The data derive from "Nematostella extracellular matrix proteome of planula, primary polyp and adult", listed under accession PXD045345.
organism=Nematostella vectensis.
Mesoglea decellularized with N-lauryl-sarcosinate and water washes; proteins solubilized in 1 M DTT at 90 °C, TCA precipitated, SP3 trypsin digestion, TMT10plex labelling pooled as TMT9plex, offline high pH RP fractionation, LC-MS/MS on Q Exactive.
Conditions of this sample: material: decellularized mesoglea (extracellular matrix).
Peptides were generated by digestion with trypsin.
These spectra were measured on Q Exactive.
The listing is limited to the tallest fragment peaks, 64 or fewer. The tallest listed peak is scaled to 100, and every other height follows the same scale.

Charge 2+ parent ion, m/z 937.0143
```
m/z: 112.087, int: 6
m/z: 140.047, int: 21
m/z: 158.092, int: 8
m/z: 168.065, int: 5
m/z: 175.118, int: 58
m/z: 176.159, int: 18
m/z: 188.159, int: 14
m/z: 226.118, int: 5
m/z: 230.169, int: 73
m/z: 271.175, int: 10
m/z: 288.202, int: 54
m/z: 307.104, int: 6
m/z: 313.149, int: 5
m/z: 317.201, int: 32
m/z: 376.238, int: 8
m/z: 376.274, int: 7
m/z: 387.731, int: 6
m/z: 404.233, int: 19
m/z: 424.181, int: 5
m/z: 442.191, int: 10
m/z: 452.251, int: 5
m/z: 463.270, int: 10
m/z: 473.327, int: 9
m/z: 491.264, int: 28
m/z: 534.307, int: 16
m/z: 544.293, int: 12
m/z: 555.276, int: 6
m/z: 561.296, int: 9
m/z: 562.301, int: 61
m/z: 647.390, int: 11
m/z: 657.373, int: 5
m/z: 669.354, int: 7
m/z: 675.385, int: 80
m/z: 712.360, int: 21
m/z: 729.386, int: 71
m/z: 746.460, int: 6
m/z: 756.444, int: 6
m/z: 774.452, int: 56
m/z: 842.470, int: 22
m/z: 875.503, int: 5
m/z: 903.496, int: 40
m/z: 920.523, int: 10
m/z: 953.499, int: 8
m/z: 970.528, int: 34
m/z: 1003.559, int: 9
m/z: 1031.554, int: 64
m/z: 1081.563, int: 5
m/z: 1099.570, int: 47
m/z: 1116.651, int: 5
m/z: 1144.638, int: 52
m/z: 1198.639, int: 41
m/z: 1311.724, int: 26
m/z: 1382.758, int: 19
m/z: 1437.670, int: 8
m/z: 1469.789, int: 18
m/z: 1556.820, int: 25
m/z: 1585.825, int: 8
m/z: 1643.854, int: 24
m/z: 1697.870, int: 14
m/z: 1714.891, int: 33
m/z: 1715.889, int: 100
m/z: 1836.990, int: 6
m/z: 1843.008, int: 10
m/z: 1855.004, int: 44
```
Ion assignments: 112.087 is immonium R-NH3, 158.092 is y1-NH3, 175.118 is y1, 226.118 is PAG internal, 230.169 is intact tag, 271.175 is y2-NH3, 288.202 is y2, 313.149 is PAGS internal, 317.201 is b1, 376.238 is a2, 404.233 is b2, 442.191 is PAGSE internal, 463.270 is a3, 491.264 is b3, 534.307 is a4, 544.293 is b4-H2O, 555.276 is PAGSEL internal, 561.296 is y5, 562.301 is b4, 647.390 is a5, 657.373 is b5-H2O, 675.385 is b5, 712.360 is y7-NH3, 729.386 is y7, 746.460 is a6, 756.444 is b6-H2O, 774.452 is b6, 842.470 is y8, 875.503 is a7, 903.496 is b7, 953.499 is y9-NH3, 970.528 is y9, 1003.559 is a8, 1031.554 is b8, 1081.563 is y10-H2O, 1099.570 is y10, 1144.638 is b9, 1198.639 is y11, 1311.724 is y12, 1382.758 is y13, 1469.789 is y14, 1556.820 is y15, 1585.825 is b14
Matches: {"[TMT6plex]-SSSALVEQLPAGSELR": 0.99}
Chemical formula: C77[13C]4H138N21[15N]O28
Source protein: O-methyltransferase domain-containing protein (NEMVEDRAFT_v1g164601, A7RZQ4)